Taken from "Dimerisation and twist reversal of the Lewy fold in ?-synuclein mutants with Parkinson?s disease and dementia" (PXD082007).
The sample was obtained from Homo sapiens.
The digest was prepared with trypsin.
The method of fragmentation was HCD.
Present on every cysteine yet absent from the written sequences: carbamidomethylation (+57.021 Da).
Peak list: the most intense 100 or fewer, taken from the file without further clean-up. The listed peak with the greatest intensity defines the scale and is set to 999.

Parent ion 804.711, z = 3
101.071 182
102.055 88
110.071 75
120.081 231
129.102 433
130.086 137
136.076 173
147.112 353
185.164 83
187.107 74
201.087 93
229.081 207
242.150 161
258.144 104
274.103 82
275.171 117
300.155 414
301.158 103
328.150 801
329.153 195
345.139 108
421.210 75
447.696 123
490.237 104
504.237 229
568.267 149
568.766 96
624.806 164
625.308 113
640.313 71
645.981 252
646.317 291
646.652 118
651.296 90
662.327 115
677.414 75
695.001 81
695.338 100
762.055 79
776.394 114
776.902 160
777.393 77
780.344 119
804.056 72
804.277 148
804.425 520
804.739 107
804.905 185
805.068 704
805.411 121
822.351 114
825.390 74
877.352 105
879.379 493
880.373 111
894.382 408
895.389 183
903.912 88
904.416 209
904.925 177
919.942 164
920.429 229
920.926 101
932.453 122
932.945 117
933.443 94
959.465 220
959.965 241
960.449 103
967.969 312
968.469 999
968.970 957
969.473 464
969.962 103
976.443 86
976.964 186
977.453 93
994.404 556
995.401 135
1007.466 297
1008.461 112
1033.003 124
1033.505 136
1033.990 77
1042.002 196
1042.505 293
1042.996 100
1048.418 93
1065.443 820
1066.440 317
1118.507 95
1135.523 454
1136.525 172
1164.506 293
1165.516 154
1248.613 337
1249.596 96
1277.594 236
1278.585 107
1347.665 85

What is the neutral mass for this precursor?
The calculation (m/z − 1.00728) × 3 returns 2411.111 Da.

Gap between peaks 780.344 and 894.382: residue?
The step is 114.038; asparagine (N) has residue mass 114.043 and matches it.

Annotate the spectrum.
147.112	y1 +K
275.171	y2 +Q
662.327	y5 +CNL
822.351	y6 +C
879.379	y7 +G
994.404	y8 +D
1065.443	y9 +A
1164.506	y10 +V
1277.594	y11 +L
258.144	b2 +KE
421.210	b3 +Y
651.296	b5 +TE
780.344	b6 +E
894.382	b7 +N
447.696	b7++
1007.466	b8 +I
504.237	b8++
1135.523	b9 +Q
568.267	b9++
1248.613	b10 +L
624.806	b10++
1347.665	b11 +V
129.102	y1-H2O
130.086	y1-NH3
1048.418	y9-NH3
877.352	b7-NH3
1118.507	b9-NH3
242.150	int IQ
101.071	immonium Q
102.055	immonium E
136.076	immonium Y
568.766	b9++ 13C
625.308	b10++ 13C
895.389	b7 13C
995.401	y8 13C
1008.461	b8 13C
1066.440	y9 13C
1136.525	b9 13C
1165.516	y10 13C

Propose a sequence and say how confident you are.
KEYTEENIQLVADGCCNLQK
Estimated probability: 99%

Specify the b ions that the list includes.
b2, b3, b5, b6, b7, b8, b9, b10 and b11.

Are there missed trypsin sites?
Count: 1. Location: after K1.

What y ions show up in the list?
y1, y2, y5, y6, y7, y8, y9, y10 and y11.